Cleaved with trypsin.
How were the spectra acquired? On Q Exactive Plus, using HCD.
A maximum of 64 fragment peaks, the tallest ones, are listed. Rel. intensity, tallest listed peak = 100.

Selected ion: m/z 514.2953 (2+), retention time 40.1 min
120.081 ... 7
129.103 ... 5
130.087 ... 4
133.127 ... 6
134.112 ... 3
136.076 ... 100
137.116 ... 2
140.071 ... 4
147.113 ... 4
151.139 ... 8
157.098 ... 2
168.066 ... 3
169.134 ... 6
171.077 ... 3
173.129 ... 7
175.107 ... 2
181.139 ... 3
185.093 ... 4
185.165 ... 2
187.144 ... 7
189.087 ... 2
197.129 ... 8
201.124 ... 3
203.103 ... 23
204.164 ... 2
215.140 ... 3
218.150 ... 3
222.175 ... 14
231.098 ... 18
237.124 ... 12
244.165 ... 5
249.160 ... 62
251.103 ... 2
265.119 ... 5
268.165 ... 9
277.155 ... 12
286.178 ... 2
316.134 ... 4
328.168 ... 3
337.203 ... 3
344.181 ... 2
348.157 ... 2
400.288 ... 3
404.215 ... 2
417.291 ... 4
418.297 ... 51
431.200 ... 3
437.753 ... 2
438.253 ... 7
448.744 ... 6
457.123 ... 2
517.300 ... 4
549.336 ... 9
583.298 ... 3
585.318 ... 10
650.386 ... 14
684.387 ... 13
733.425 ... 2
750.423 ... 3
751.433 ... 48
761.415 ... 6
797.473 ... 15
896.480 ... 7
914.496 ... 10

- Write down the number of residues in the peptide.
  The peptide has 9 residues.

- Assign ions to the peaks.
  133.127 y1-H2O, 134.112 y1-NH3, 136.076 immonium Y, 151.139 y1, 169.134 internal-PV-CO, 175.107 internal-TT-CO, 185.093 internal-TT-H2O, 197.129 internal-PV, 203.103 internal-TT, 204.164 y2-H2O, 222.175 y2, 237.124 internal-YT-CO, 249.160 a2, 265.119 internal-YT, 268.165 internal-PVA, 277.155 b2, 328.168 internal-MPV, 400.288 y4-H2O, 418.297 y4, 431.200 internal-TTMP, 448.744 y8-H2O^2+, 549.336 y5, 650.386 y6, 733.425 y7-H2O, 751.433 y7, 896.480 y8-H2O, 914.496 y8

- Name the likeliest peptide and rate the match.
  - LYTTMPVAK[Label:2H(4)]	0.99

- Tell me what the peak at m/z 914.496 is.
  It is y8 at m/z 914.496: the last 8 residues (YTTMPVAK), charge 1+.

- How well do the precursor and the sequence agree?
  The calculated m/z comes out at 514.2934, for an error of +3.8 ppm.